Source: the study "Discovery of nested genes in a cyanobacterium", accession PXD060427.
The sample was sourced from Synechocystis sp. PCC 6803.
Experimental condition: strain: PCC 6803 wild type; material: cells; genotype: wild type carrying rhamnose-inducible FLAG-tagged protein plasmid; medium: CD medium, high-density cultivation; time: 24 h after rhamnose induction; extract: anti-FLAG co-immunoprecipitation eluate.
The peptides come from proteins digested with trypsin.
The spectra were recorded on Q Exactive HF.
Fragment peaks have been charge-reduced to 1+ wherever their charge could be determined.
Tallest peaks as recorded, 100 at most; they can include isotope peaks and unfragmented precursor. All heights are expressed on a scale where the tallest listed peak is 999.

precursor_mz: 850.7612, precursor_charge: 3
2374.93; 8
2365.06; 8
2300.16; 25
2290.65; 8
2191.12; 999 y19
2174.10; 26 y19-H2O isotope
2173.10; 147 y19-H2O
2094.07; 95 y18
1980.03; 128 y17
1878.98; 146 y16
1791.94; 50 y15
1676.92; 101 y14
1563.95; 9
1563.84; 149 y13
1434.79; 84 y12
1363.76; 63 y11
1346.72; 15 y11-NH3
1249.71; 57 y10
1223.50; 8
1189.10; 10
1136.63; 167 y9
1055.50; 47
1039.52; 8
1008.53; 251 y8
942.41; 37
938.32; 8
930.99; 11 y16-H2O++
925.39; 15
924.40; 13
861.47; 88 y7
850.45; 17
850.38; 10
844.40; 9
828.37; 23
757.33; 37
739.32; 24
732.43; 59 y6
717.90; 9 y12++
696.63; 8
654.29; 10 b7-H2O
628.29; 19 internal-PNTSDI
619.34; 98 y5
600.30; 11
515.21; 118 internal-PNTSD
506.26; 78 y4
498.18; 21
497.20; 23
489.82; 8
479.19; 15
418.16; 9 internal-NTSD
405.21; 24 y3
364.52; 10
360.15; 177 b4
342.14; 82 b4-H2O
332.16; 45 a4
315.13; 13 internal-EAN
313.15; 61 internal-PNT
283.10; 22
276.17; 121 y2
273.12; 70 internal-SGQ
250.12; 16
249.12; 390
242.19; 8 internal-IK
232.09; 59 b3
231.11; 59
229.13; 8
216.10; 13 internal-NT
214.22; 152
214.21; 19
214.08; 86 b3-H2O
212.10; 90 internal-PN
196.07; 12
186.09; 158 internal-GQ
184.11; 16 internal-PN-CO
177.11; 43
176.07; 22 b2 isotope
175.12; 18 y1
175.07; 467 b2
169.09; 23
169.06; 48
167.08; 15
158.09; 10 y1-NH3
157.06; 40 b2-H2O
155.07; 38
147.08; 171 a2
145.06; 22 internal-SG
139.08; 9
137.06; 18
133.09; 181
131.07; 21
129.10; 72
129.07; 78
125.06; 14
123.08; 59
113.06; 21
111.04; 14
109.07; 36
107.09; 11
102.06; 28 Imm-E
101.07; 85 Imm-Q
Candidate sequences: {"SSGQPNTSDIEANIKFEILTETR": "99%"}
Mods: none
Intensity explained: 73%
Bonds covered: 21 of 22